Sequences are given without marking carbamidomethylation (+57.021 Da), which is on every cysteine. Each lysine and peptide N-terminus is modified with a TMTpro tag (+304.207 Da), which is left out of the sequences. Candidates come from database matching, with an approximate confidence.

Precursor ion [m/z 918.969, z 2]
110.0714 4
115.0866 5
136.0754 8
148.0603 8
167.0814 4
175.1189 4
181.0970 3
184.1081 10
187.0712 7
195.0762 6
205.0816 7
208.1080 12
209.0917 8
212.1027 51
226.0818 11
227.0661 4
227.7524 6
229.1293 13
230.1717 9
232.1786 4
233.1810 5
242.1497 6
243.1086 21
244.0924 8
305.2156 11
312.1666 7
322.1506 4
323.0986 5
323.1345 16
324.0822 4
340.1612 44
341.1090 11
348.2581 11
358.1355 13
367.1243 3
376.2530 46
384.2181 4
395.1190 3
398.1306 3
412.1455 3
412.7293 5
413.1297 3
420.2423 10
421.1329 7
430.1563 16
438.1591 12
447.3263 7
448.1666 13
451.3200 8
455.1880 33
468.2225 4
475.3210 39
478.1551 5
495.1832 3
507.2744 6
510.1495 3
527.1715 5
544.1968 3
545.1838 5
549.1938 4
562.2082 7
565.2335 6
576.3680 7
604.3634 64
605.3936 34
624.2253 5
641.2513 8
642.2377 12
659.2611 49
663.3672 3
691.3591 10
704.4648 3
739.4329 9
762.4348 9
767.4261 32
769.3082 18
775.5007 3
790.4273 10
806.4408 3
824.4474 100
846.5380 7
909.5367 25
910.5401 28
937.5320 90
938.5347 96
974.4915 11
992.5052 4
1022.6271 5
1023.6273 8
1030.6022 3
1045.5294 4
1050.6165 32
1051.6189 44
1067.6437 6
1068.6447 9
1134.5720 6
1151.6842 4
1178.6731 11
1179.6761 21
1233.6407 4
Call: AVEYGLIQPNQDGE
Confidence in the match: 99%
Calculated monoisotopic mass: 1835.9226 Da
Matched intensity: 69%
From protein: Protein unc-45 homolog A (UNC45A, Q9H3U1)
Species: Homo sapiens
Identified fragments: 824.4474 [b(5)], 938.5347 [b(6) isotope], 937.5320 [b(6)], 604.3634 [b(3)], 212.1027 [int. PN], 659.2611 [y(6)], 376.2530 [b(1)], 340.1612 [int. QPN], 475.3210 [b(2)], 455.1880 [int. PNQD], 767.4261 [b(4)], 1050.6165 [b(7)], 910.5401 [a(6) isotope], 909.5367 [a(6)], 243.1086 [int. NQ], 769.3082 [y(7)-H2O], 430.1563 [y(4)-H2O], 358.1355 [int. NQD], 448.1666 [y(4)], 642.2377 [y(6)-NH3], 348.2581 [a(1)], 1178.6731 [b(8)], 305.2156 [cleaved tag], 184.1081 [int. PN-CO], 739.4329 [a(4)], 641.2513 [y(6)-H2O], 136.0754 [imm Y], 244.0924 [int. QD], 148.0603 [y(1)], 187.0712 [y(2)-H2O], 576.3680 [a(3)], 205.0816 [y(2)], 447.3263 [a(2)], 562.2082 [y(5)], 242.1497 [int. IQ], 1022.6271 [a(7)], 545.1838 [y(5)-NH3], 468.2225 [int. QPNQ], 544.1968 [y(5)-H2O], 806.4408 [b(5)-H2O]

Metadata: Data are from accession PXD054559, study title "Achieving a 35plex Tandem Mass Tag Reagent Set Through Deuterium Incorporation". In terms of species, the sample is from Homo sapiens. Experimental condition: material: cells. The proteins had been digested by trypsin. Fragmentation used: HCD.